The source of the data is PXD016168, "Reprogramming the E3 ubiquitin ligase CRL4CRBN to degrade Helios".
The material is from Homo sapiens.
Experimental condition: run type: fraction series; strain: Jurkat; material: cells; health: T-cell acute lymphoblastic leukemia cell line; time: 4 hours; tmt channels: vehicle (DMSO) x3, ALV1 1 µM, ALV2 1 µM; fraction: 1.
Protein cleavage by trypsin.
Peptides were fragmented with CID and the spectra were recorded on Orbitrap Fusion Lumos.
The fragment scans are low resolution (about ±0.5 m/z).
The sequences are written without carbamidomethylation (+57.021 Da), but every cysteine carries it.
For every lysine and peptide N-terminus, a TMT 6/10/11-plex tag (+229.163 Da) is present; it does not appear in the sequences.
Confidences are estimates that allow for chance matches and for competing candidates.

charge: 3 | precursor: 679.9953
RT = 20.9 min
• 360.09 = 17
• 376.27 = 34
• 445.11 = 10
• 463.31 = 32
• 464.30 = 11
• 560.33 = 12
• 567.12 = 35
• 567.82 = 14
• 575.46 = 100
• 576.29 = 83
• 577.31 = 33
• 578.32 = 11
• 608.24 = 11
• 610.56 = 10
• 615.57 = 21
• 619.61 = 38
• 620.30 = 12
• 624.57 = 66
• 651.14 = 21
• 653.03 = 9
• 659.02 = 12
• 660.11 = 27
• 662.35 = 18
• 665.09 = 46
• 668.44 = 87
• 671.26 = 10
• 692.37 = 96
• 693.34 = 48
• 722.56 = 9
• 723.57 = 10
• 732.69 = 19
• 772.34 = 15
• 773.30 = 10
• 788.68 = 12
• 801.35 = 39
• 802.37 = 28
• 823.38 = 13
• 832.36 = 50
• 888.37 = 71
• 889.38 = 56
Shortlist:
1. ESEPESPM(ox)DVDNSK, almost certain
Elemental formula: C78[13C]8H138N18[15N]2O34S
Precursor error: +1.3 ppm
Matched intensity: 41%
Organism: Homo sapiens
Neutral mass: 2036.964 Da
Matched peaks: y(1) +K 376.27; y(2) +S 463.31; y(3) +N 577.31; y(4) +D 692.37; y(9)²⁺ 619.61; y(11)²⁺ +PE 732.69; b(5) 801.35; b(6) +S 888.37; b(9)²⁺ +PM(ox)D 624.57; y(3)-NH3 560.33; y(2)+i 464.30; y(3)+i 578.32; y(4)+i 693.34